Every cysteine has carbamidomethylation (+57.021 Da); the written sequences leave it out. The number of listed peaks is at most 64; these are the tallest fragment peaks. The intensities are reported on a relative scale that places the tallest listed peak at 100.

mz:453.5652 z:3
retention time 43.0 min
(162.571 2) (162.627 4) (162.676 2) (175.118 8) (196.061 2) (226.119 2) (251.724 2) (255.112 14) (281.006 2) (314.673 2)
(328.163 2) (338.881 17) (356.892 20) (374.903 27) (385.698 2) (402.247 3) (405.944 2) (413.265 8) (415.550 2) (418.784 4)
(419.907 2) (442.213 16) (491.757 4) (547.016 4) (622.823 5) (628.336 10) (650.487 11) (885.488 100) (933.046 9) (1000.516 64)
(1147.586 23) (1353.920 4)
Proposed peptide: NPFDTRPELNR, secure, 99%
Share of listed intensity explained: 59% | Bonds covered: 7 of 10 | Measured neutral mass: 1357.674 Da | Order not fixed by the main ion series: T5-R6, P7-E8, L9-N10
Annotation: 175.118 [y1], 314.673 [y5^2+], 402.247 [y3], 415.550 [y10^3+], 491.757 [y8-H2O^2+], 622.823 [y10^2+], 628.336 [y5], 885.488 [y7], 1000.516 [y8], 1147.586 [y9]

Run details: The sample was obtained from Carassius carassius. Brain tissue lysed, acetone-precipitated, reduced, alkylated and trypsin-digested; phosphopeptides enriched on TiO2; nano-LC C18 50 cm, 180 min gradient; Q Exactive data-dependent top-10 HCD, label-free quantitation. Enzyme: trypsin. For these measurements the instrument was Q Exactive.